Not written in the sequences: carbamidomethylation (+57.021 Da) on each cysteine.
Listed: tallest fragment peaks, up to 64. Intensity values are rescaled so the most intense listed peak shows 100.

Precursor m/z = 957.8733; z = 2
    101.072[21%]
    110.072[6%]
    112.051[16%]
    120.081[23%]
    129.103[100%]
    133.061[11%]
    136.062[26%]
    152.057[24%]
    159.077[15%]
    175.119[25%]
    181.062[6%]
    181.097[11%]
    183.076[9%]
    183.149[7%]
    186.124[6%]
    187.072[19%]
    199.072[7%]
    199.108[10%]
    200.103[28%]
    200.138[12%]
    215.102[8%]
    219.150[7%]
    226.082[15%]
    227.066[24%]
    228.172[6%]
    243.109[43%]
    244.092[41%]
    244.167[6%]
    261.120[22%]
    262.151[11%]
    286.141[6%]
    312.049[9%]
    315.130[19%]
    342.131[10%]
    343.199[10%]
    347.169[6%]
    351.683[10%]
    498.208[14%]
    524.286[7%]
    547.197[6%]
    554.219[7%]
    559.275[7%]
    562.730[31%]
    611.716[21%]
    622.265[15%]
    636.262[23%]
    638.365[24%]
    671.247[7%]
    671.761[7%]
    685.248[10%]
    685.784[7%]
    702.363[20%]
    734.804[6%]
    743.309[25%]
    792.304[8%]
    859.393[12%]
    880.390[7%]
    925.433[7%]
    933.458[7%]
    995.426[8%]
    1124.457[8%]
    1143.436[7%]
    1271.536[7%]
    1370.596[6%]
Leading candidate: KVDTDDS[Phospho]HDEFVDAQN
Chance of being right: 90%
Alternative assignments: KVDT[Phospho]DDSHDEFVDAQN, 5%
Positional isomers that this scan does not fully resolve.
Theoretical neutral mass: 1913.7316 Da; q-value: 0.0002; From protein: Oxysterol-binding protein (NCU03258, Q7RW03); Position in protein: 514-529
Identified fragments for the first candidate:
133.06  y1
261.12  y2
228.17  b2
343.20  b3
559.28  b5
547.20  b9^2+
611.72  b10^2+
685.25  b11^2+
792.30  b13^2+
243.11  y2-18
244.09  y2-17
315.13  y3-17
880.39  b8-98
498.21  b9-98^2+
1124.46  b10-98
562.73  b10-98^2+
1271.54  b11-98
636.26  b11-98^2+
1370.60  b12-98
286.14  internal VDA
101.07  imm Q
110.07  imm H
120.08  imm F

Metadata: The sample was obtained from Neurospora crassa. Sample conditions: strain: FGSC 2489; genotype: wild type; medium: Vogel's salts, pre-grown on 2% sucrose; treatment: D-glucose; dose: 2 mM; time: 2 minute; extract: IMAC phosphopeptide enrichment. Digested with trypsin. Spectra were acquired on Q Exactive.